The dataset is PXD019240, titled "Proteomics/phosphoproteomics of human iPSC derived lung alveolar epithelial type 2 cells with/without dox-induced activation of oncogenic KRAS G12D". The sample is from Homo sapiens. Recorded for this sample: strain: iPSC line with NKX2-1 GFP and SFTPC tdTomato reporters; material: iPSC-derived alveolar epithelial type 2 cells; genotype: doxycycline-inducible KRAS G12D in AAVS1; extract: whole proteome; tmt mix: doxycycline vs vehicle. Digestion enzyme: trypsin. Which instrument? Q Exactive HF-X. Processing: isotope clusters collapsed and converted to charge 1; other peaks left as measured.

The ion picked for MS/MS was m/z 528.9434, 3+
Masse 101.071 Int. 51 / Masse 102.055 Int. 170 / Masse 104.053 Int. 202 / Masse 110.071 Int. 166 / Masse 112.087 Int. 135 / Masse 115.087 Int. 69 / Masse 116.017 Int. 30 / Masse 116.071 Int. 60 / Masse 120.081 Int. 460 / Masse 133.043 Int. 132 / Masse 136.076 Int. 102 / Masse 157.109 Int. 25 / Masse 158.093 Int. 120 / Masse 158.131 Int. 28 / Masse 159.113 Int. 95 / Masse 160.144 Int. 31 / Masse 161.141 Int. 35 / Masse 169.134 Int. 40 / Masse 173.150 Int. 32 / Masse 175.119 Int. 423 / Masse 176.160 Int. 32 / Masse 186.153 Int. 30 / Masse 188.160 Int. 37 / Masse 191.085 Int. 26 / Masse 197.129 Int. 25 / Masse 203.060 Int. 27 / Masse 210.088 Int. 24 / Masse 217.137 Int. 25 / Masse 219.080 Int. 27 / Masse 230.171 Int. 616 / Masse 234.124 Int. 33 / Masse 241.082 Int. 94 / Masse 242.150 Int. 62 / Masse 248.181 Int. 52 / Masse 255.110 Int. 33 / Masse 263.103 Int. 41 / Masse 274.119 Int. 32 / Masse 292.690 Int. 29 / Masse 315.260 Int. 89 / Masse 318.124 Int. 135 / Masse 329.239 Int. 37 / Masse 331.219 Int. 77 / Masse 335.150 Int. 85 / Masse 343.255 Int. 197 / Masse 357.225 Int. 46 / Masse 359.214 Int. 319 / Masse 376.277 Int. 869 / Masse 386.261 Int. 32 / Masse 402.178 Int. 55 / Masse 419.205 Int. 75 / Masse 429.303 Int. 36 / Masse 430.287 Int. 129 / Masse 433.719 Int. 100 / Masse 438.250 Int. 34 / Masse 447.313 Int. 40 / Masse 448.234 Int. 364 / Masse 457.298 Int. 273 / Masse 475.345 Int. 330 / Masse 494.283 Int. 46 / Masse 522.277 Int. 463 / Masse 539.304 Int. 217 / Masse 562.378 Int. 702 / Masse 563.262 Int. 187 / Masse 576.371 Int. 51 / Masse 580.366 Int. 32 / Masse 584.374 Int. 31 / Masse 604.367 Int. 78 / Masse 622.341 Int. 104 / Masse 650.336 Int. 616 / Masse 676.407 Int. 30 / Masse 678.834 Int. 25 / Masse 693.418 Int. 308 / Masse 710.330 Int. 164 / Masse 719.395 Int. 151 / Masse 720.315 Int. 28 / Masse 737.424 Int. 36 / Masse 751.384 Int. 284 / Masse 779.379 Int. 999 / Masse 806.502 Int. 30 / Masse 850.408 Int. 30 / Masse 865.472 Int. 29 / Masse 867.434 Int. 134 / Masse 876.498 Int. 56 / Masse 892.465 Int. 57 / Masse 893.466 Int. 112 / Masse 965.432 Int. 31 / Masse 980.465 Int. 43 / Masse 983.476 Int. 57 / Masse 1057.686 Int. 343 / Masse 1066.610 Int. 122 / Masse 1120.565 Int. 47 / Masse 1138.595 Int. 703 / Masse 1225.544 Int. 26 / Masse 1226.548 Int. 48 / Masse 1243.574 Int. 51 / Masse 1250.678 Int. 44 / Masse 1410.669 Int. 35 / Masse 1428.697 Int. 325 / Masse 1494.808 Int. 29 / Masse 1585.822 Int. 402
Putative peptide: [TMT6plex]-LNFDRFDIC[Carbamidomethyl]R
Estimated confidence: very strong
Mods: a TMT 6/10/11-plex tag on the N-terminus and carbamidomethylation on C9
Monoisotopic mass: 1583.8081 Da
Explained intensity: 28%
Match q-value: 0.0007
Protein: TATA-binding protein-associated factor 172 (BTAF1, O14981)
Location: 101-110
Order not fixed by the main ion series: none
Peak assignments: R-17 immonium = 112.087, F immonium = 120.081, C(cam) immonium = 133.043, y1-18 = 157.109, y1-17 = 158.093, y1 = 175.119, tag ion = 230.171, a1 = 315.260, y2-17 = 318.124, y2 = 335.150, b1 = 343.255, internal-FDR = 419.205, a2 = 429.303, y6^2+ = 433.719, b5^2+ = 438.250, y3 = 448.234, b2 = 457.298, y4 = 563.262, a3 = 576.371, b3 = 604.367, y5 = 710.330, b4 = 719.395, b7-17 = 1120.565, y9-17 = 1225.544, b8 = 1250.678